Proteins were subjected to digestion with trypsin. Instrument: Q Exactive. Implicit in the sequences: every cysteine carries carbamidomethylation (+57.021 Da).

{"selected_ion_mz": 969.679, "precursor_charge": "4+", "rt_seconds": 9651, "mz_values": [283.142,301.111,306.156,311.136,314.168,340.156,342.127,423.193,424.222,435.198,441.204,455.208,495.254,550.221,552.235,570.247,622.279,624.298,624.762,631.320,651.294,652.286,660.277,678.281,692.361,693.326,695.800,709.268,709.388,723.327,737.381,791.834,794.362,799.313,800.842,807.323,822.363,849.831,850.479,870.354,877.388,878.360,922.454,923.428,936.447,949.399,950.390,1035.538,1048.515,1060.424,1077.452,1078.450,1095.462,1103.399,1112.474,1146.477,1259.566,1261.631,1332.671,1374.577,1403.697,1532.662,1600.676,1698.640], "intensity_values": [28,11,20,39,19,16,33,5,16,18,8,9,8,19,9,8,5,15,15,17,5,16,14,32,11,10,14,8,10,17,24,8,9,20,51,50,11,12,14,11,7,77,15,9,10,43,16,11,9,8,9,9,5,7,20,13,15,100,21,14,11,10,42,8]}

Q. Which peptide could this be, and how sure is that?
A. {"YFLAELLSEPNQTENDALEPEDLS(+79.97)QAAEQDEMR": 0.99}

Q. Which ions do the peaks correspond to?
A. {"283.142": "a2", "301.111": "internal NDA", "306.156": "y2", "311.136": "b2", "314.168": "internal LAE", "340.156": "internal PNQ", "342.127": "internal PED", "424.222": "b3", "435.198": "y3", "441.204": "internal PNQT", "455.208": "internal PEDL", "495.254": "b4", "550.221": "y4", "570.247": "internal PNQTE", "624.298": "b5", "660.277": "y5-H2O", "678.281": "y5", "709.388": "a6", "737.381": "b6", "800.842": "y14-H3PO4++", "807.323": "y6", "849.831": "y14++", "878.360": "y7", "949.399": "y8", "1060.424": "y9-NH3", "1077.452": "y9", "1078.450": "y9 isotope", "1146.477": "y10-H3PO4", "1259.566": "y11-H3PO4", "1374.577": "y12-H3PO4", "1600.676": "y14-H3PO4", "1698.640": "y14"}

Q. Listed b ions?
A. b2, b3, b4, b5 and b6.